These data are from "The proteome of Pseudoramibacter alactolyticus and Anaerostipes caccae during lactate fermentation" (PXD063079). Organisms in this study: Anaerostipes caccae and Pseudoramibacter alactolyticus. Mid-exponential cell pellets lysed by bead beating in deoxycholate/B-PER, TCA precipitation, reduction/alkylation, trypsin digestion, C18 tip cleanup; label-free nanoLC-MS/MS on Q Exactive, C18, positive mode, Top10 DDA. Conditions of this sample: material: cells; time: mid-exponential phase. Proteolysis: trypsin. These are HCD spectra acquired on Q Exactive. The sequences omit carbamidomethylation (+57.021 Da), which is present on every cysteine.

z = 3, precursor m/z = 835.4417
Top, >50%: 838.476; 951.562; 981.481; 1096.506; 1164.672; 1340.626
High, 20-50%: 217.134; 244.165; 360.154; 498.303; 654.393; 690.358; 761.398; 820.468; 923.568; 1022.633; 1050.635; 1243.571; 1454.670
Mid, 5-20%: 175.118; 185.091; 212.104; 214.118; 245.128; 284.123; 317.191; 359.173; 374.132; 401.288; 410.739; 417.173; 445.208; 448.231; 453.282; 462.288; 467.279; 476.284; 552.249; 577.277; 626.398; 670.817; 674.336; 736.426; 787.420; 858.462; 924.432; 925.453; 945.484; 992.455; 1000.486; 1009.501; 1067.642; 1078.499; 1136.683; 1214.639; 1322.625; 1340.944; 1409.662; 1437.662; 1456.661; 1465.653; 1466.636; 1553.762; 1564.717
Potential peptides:
* LIRDGVPSIVNPFDGYALEMAAR	confident, 99%
Monoisotopic mass: 2503.2893 Da; From protein: Electron transfer flavoprotein small subunit (etfB, E6MI06); Protein positions: 25-47; Organism: Pseudoramibacter alactolyticus; Precursor neutral mass: 2503.303 Da
Fragment matches: y1 175.118 | int(PS) 185.091 | int(NP) 212.104 | int(VN) 214.118 | int(PF-CO) 217.134 | int(PF) 245.128 | y3 317.191 | int(NPF) 359.173 | int(PFD) 360.154 | b8-H2O++ 410.739 | int(PFDG) 417.173 | int(ALEM) 445.208 | y4 448.231 | b9-H2O++ 467.279 | b9++ 476.284 | b4 498.303 | y5 577.277 | a6 626.398 | b6 654.393 | y12++ 670.817 | y6 690.358 | y7 761.398 | b8-H2O 820.468 | b8 838.476 | a9 923.568 | b9 951.562 | y9 981.481 | a10 1022.633 | b10 1050.635 | y10-H2O 1078.499 | y10 1096.506 | a11 1136.683 | b11 1164.672 | y11 1243.571 | y12-H2O 1322.625 | y12 1340.626 | y13 1454.670